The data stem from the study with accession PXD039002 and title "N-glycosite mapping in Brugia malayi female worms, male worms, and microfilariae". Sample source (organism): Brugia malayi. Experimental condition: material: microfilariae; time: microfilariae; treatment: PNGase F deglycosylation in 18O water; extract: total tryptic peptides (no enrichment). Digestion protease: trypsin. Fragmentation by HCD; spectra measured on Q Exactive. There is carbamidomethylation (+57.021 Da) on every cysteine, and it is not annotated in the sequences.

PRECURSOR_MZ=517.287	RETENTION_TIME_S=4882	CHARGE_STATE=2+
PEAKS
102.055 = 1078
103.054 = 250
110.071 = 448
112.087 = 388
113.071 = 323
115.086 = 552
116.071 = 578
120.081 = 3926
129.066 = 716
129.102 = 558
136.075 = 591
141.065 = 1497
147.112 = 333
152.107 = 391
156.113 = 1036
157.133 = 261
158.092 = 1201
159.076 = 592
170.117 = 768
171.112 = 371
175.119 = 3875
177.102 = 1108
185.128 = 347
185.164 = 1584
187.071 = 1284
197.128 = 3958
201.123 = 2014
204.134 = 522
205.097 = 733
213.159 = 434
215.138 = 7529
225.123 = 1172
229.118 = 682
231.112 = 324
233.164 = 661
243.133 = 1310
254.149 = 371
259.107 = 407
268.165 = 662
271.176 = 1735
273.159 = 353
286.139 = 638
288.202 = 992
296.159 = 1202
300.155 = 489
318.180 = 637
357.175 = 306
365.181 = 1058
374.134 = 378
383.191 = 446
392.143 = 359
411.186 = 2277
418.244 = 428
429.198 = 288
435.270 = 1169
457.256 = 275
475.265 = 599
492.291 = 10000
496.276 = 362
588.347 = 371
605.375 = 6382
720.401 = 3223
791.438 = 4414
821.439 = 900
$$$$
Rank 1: ELADIGFLR [secure]
Calculated mass: 1032.5604 Da
Intensity explained: 75%
Bond coverage: 7 of 8
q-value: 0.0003
From protein: LIM domain-containing protein (Bma-unc-97, A0A0J9XMT5)
Taxon: Brugia malayi
What each peak is:
- y4, 492.291
- a2, 215.138
- y5, 605.375
- y7, 791.438
- immonium F, 120.081
- y1, 175.119
- y6, 720.401
- b4-H2O, 411.186
- DI-CO internal, 201.123
- y2-NH3, 271.176
- b2, 243.133
- AD internal, 187.071
- b3-H2O, 296.159
- y1-NH3, 158.092
- b2-H2O, 225.123
- y3, 435.270
- GF-CO internal, 177.102
- a1, 102.055
- y2, 288.202
- GF internal, 205.097
- DI internal, 229.118
- DIG internal, 286.139
- IGF internal, 318.180
- y4-NH3, 475.265
- AD-CO internal, 159.076
- LAD internal, 300.155
- y3-NH3, 418.244
- immonium R-NH3, 112.087
- IG internal, 171.112
- y5-NH3, 588.347
- LA internal, 185.128
- ADIG internal, 357.175
- b4, 429.198
- LA-CO internal, 157.133